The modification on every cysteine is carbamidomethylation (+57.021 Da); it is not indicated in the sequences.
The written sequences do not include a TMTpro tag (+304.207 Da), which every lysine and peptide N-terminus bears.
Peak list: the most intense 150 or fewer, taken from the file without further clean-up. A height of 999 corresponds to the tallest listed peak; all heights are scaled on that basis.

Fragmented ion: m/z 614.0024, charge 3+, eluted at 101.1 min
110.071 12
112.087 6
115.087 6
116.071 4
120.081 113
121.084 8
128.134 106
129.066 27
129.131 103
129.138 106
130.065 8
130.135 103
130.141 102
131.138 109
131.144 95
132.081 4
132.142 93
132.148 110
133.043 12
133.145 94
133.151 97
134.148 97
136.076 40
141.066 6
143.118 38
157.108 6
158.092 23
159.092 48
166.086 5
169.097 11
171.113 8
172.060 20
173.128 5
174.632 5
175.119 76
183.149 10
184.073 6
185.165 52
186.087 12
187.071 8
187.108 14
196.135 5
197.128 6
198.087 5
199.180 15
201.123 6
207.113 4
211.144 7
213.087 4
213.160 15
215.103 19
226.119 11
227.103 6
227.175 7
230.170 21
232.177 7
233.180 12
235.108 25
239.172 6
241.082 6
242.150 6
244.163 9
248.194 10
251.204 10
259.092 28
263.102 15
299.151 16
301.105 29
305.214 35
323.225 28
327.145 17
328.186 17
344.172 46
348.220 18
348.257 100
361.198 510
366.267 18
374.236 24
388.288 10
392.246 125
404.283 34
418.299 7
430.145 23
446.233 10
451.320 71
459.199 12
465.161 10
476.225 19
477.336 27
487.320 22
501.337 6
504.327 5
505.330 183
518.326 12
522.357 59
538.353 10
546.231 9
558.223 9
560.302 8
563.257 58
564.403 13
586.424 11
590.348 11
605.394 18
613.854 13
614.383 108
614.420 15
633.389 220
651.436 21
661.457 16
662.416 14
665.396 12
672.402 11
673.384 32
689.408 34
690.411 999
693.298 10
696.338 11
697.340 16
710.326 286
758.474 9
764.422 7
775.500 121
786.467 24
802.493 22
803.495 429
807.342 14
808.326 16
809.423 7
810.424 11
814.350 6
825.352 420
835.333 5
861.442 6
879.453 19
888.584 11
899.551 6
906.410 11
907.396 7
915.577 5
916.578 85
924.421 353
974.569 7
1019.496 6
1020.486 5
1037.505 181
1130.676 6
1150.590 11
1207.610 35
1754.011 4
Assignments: [(175.12, "y1"), (361.20, "y2"), (476.23, "y3"), (563.26, "y4"), (710.33, "y5"), (825.35, "y6"), (924.42, "y7"), (1037.51, "y8"), (1150.59, "y9"), (1207.61, "y10"), (392.25, "b1"), (505.33, "b2"), (633.39, "b3"), (690.41, "b4"), (803.50, "b5"), (916.58, "b6"), (1130.68, "b8"), (157.11, "y1-H2O"), (158.09, "y1-NH3"), (344.17, "y2-NH3"), (459.20, "y3-NH3"), (546.23, "y4-NH3"), (693.30, "y5-NH3"), (807.34, "y6-H2O"), (808.33, "y6-NH3"), (906.41, "y7-H2O"), (907.40, "y7-NH3"), (1019.50, "y8-H2O"), (1020.49, "y8-NH3"), (487.32, "b2-H2O"), (672.40, "b4-H2O"), (673.38, "b4-NH3"), (786.47, "b5-NH3"), (899.55, "b6-NH3"), (477.34, "a2"), (605.39, "a3"), (662.42, "a4"), (775.50, "a5"), (888.58, "a6"), (143.12, "int(GL-CO)"), (171.11, "int(GL)"), (185.17, "int(LV-CO)"), (186.09, "int(QG)"), (187.11, "int(VD-CO)"), (199.18, "int(LL-CO)"), (207.11, "int(FS-CO)"), (213.16, "int(LV)"), (215.10, "int(VD)"), (227.18, "int(LL)"), (235.11, "int(FS)"), (242.15, "int(LQ)"), (263.10, "int(DF)"), (328.19, "int(LVD)"), (465.16, "int(DFSD)"), (112.09, "imm(R-NH3)"), (120.08, "imm(F)"), (159.09, "imm(W)"), (305.21, "intact tag"), (128.13, "tag reporter"), (129.13, "tag reporter"), (129.14, "tag reporter"), (130.14, "tag reporter"), (130.14, "tag reporter"), (131.14, "tag reporter"), (131.14, "tag reporter"), (132.14, "tag reporter"), (132.15, "tag reporter"), (133.15, "tag reporter"), (133.15, "tag reporter"), (134.15, "tag reporter"), (121.08, "imm(F) M+1")]
Sequence: SLQGLLVDFSDWR - 0.99
Intensity explained: 83%
Backbone bonds with an ion: 12 of 12
Precursor neutral mass: 1838.985 Da
Peptide ends: one end was not made by the enzyme

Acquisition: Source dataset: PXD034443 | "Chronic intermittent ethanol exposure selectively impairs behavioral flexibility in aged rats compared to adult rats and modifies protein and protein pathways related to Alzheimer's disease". Sample: Rattus norvegicus. Sample details: material: hippocampus; time: aged (70 weeks old at start); tmt mix: ethanol gavage and water gavage rats; fraction: 12. The digestion used trypsin. MS used: Q Exactive HF.